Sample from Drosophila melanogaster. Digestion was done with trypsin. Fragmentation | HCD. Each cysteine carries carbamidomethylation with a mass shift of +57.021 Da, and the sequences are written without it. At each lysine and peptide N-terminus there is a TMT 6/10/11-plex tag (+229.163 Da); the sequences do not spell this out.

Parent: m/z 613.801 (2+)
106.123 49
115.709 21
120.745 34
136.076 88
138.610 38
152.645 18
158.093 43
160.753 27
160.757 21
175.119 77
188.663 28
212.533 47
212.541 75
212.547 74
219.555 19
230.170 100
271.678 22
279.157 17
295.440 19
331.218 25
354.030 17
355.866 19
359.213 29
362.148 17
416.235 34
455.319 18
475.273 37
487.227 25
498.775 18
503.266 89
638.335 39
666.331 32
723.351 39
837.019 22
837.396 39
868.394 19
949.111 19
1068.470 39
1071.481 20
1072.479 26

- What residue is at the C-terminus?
  Residue: arginine (R).

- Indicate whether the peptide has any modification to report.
  No, none to report.

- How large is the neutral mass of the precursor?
  Computed: 1225.587 Da. Method: (m/z − 1.00728) × 2.

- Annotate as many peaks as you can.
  [(136.076, "Imm-Y"), (158.093, "y1-NH3"), (175.119, "y1"), (230.170, "tag ion"), (331.218, "a1"), (359.213, "b1"), (416.235, "b2"), (475.273, "a3"), (487.227, "y4-NH3"), (503.266, "b3"), (638.335, "a4"), (666.331, "b4"), (723.351, "b5"), (837.396, "b6"), (868.394, "y8")]

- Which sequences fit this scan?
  {"EGSYGNQSR": 0.99}

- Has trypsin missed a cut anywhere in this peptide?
  Count: 0.

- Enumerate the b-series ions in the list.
  b1, b2, b3, b4, b5 and b6.